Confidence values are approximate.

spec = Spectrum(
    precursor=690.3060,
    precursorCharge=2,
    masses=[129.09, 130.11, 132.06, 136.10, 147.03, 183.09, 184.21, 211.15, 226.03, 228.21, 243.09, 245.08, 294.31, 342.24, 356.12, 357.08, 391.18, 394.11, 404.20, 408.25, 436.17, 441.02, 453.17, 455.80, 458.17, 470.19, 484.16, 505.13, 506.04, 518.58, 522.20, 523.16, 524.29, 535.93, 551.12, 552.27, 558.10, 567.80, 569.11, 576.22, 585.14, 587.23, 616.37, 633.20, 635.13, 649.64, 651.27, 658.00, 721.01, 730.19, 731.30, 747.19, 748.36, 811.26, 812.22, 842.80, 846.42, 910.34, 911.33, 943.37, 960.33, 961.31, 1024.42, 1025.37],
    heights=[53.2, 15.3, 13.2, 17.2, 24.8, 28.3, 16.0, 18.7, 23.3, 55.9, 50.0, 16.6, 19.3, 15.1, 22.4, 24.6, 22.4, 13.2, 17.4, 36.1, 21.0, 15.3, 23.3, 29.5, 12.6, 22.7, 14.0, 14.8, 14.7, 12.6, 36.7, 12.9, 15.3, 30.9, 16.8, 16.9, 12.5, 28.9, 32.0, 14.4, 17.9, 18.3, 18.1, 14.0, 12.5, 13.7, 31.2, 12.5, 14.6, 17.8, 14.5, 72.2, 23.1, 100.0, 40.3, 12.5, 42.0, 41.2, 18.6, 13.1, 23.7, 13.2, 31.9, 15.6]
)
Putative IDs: {"LNQNVC[Carbamidomethyl]ENNM[Oxidation]K": 0.99}
Mods: carbamidomethylation on C6 and oxidation on M10
Chemical formula: C53H90N18O21S2
Theoretical neutral mass: 1378.5969 Da
Mass error: +0.4 ppm
Share of listed intensity explained: 43%
Order taken from the database: L1-N2, N9-M10
Assignments:
- 129.09: y1-H2O
- 147.03: y1
- 211.15: b2-NH3
- 228.21: b2
- 356.12: b3
- 408.25: y3
- 453.17: b4-NH3
- 455.80: y7++
- 470.19: b4
- 505.13: y4-NH3
- 522.20: y4
- 523.16: y4 13C
- 552.27: b5-NH3
- 633.20: y5-H2O
- 651.27: y5
- 811.26: y6
- 812.22: y6 13C
- 910.34: y7
- 911.33: y7 13C
- 1024.42: y8
- 1025.37: y8 13C

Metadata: Organism: Plasmodium berghei anka. Sample details: strain: ANKA. Fragments were measured at unit resolution, so match them within 0.5 m/z.